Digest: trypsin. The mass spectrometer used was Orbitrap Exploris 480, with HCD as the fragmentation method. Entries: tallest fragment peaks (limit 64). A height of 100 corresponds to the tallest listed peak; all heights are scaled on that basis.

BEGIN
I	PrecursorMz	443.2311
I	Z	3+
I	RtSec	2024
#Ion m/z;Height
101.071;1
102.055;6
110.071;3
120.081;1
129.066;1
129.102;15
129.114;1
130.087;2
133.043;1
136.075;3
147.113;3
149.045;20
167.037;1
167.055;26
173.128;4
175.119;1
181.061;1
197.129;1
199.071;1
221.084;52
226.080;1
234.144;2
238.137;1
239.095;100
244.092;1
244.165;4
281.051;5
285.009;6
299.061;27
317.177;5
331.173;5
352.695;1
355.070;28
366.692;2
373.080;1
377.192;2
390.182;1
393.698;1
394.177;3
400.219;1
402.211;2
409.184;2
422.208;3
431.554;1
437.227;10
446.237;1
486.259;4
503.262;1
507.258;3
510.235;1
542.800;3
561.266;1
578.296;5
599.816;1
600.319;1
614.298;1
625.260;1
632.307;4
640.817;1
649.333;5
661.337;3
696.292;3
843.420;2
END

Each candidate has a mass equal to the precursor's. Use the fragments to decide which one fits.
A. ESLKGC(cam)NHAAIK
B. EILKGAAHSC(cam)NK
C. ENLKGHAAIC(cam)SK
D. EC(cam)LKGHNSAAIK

It is C, ENLKGHAAIC(cam)SK.

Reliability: 99%
Matched peaks: [(102.055, "a1"), (110.071, "imm H"), (129.102, "y1-H2O"), (130.087, "y1-NH3"), (133.043, "imm C(cam)"), (147.113, "y1"), (226.080, "b2-H2O"), (234.144, "y2"), (244.092, "b2"), (331.173, "b6-H2O++"), (366.692, "b7-H2O++"), (393.698, "y7++"), (394.177, "y3"), (400.219, "y11+++"), (402.211, "b8-H2O++"), (422.208, "y8++"), (437.227, "precursor-H2O+++"), (486.259, "y9++"), (507.258, "y4"), (542.800, "y10++"), (561.266, "y5-NH3"), (578.296, "y5"), (599.816, "y11++"), (600.319, "y11++ isotope"), (632.307, "y6-NH3"), (649.333, "y6"), (661.337, "b6-H2O"), (843.420, "y8")]
Probable co-eluting peptide: M(ox)KNIEADTSM(ox)R, 3+, precursor 443.20. Ions: y1 175.119, b3 390.182, y3 409.184, b4 503.262, y4 510.235, y5 625.260, y6 696.292